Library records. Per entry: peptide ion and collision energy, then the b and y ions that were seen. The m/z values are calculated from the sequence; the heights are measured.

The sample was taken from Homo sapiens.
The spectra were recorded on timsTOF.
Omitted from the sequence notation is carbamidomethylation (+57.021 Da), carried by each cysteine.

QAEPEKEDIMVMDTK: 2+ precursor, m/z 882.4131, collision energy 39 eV
329.1456 60% [b3]
363.1874 100% [y3]
593.2963 21% [y5]
1081.4904 23% [y9]
1435.6808 42% [y12]

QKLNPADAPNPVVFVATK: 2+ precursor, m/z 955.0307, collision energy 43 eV
370.2449 50% [b3]
484.2878 100% [b4]
664.4028 58% [y6]
860.5240 45% [y8]
1071.6198 62% [y10]
1491.7954 55% [b14]

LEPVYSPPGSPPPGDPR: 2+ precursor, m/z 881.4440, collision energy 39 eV
272.1717 73% [y2]
340.1867 75% [b3]
602.3184 63% [b5]
689.3505 54% [b6]
735.3784 48% [y7]
879.4319 32% [y9]
883.4560 39% [b8]
1073.5375 100% [y11]
1160.5695 50% [y12]

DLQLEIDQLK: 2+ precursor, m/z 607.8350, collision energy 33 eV
229.1183 24% [b2]
260.1969 28% [y2]
357.1768 44% [b3]
388.2554 20% [y3]
470.2609 42% [b4]
503.2824 95% [y4]
599.3035 28% [b5]
616.3665 100% [y5]
712.3876 21% [b6]
745.4091 89% [y6]
827.4146 18% [b7]
858.4931 64% [y7]
955.4731 15% [b8]
986.5517 46% [y8]
1068.5571 11% [b9]

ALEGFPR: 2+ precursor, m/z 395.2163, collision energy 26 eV
272.1717 21% [y2]
419.2401 18% [y3]
605.3042 100% [y5]
615.3137 10% [b6]
718.3882 29% [y6]

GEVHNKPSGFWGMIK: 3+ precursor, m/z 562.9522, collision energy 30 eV
260.1969 53% [y2]
381.6983 63% [b7 2+]
391.2374 63% [y3]
423.1987 44% [b4]
448.2588 28% [y4]
511.7600 62% [y9 2+]
537.2416 100% [b5]
632.8290 74% [y11 2+]
634.3381 65% [y5]
648.8096 66% [b12 2+]
665.3365 40% [b6]
701.3585 91% [y12 2+]
714.3299 96% [b13 2+]
750.8926 78% [y13 2+]
762.3893 63% [b7]
781.4066 36% [y6]
838.4280 53% [y7]
849.4213 59% [b8]
906.4428 51% [b9]
925.4600 30% [y8]
1022.5128 34% [y9]
1053.5112 72% [b10]
1150.6078 22% [y10]
1264.6506 30% [y11]

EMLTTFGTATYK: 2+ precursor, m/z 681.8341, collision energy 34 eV
261.0904 65% [b2]
374.1744 60% [b3]
411.2238 96% [y3]
583.3086 51% [y5]
640.3301 49% [y6]
723.3382 28% [b6]
780.3597 38% [b7]
787.3985 35% [y7]
888.4462 95% [y8]
952.4445 100% [b9]
989.4938 92% [y9]
1102.5779 39% [y10]

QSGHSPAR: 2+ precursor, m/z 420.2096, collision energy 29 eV
246.1561 22% [y2]
343.2088 100% [y3]
497.2103 27% [b5]
594.2631 17% [b6]
665.3002 17% [b7]
711.3533 7% [y7]

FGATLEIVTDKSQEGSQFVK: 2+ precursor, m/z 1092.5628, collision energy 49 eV
521.3082 43% [y4]
619.3086 83% [b6]
665.3617 38% [y6]
732.3926 100% [b7]
794.4043 77% [y7]
831.4611 43% [b8]
922.4629 90% [y8]
932.5088 43% [b9]
1009.4949 78% [y9]
1047.5356 64% [b10]
1137.5898 51% [y10]
1353.6644 49% [y12]
1452.7329 48% [y13]

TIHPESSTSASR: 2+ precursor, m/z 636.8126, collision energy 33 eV
352.1979 100% [b3]
578.2933 15% [b5]
608.2998 43% [y6]
695.3318 61% [y7]
824.3745 48% [y8]
921.4272 65% [y9]
1011.4742 15% [b10]
1058.4861 20% [y10]
1171.5702 15% [y11]

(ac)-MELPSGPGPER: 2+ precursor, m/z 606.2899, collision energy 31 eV
303.1009 100% [b2]
401.2143 40% [y3]
416.1850 22% [b3]
555.2885 56% [y5]
612.3100 32% [y6]
699.3420 26% [y7]
796.3948 73% [y8]
908.4182 20% [b9]
909.4789 33% [y9]
1038.5215 30% [y10]

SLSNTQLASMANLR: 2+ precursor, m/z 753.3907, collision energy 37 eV
288.1554 59% [b3]
288.2030 29% [y2]
402.1983 30% [b4]
402.2459 74% [y3]
473.2831 60% [y4]
503.2460 32% [b5]
604.3235 45% [y5]
631.3046 29% [b6]
691.3556 100% [y6]
744.3887 49% [b7]
762.3927 91% [y7]
815.4258 18% [b8]
875.4767 42% [y8]
902.4578 16% [b9]
1003.5353 61% [y9]
1104.5354 19% [b11]
1104.5830 38% [y10]
1218.6260 24% [y11]
1305.6580 17% [y12]

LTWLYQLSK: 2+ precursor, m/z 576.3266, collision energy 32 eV
234.1448 16% [y2]
347.2289 20% [y3]
401.2183 19% [b3]
475.2875 18% [y4]
514.3024 5% [b4]
638.3508 28% [y5]
677.3657 18% [b5]
751.4349 100% [y6]
805.4243 9% [b6]
937.5142 20% [y7]
1005.5404 13% [b8]
1038.5619 16% [y8]

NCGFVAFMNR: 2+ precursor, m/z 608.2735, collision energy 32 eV
275.0808 21% [b2]
289.1619 30% [y2]
332.1023 46% [b3]
420.2024 67% [y3]
479.1707 28% [b4]
567.2708 40% [y4]
638.3079 55% [y5]
649.2762 15% [b6]
737.3763 100% [y6]
884.4447 18% [y7]
941.4662 25% [y8]